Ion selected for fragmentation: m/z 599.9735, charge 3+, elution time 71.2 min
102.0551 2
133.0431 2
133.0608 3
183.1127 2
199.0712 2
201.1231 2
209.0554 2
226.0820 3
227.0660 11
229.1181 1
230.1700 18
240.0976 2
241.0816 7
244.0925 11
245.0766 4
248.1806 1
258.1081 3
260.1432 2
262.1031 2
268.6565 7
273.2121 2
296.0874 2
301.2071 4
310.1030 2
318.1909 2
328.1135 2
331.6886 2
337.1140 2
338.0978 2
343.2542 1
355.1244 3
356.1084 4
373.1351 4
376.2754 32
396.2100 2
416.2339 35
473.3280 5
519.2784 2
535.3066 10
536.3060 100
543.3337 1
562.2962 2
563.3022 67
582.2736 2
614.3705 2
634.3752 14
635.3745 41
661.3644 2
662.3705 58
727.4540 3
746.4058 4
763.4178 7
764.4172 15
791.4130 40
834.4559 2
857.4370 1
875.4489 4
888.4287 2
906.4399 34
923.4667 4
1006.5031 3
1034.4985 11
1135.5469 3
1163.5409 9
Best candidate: [TMT6plex]-ADFVEDQEVC[Carbamidomethyl]K[TMT6plex]
Confidence: firm
Mods: a TMT 6/10/11-plex tag on the N-terminus, carbamidomethylation on C10 and a TMT 6/10/11-plex tag on K11
Mass error: -1.9 ppm
Backbone bonds with an ion: 10 of 10
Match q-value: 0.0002
From protein: Albumin (Alb, P07724)
Residues: 331-341
Stretches of unproven order: none
Ions assigned: Imm-E = 102.0551, Imm-C(cam) = 133.0431, internal VE-CO = 201.1231, internal ED-H2O = 227.0660, internal VE = 229.1181, whole tag = 230.1700, internal QE-H2O = 240.0976, internal DQ = 244.0925, internal ED = 245.0766, internal QE = 258.1081, y2-NH3++ = 260.1432, y2++ = 268.6565, a1 = 273.2121, b1 = 301.2071, y3++ = 318.1909, internal EDQ-H2O = 355.1244, internal EDQ = 373.1351, y1 = 376.2754, b2 = 416.2339, y2-NH3 = 519.2784, a3 = 535.3066, y2 = 536.3060, b3 = 563.3022, a4 = 634.3752, y3 = 635.3745, b4 = 662.3705, y4-H2O = 746.4058, a5 = 763.4178, y4 = 764.4172, b5 = 791.4130, y5-NH3 = 875.4489, b6-H2O = 888.4287, b6 = 906.4399, a7 = 1006.5031, b7 = 1034.4985, a8 = 1135.5469, b8 = 1163.5409

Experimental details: Sample from Mus musculus. The sample: material: jejunal tissue. The peptides result from digestion with trypsin. Instrument: Orbitrap Fusion Lumos; fragmentation: HCD.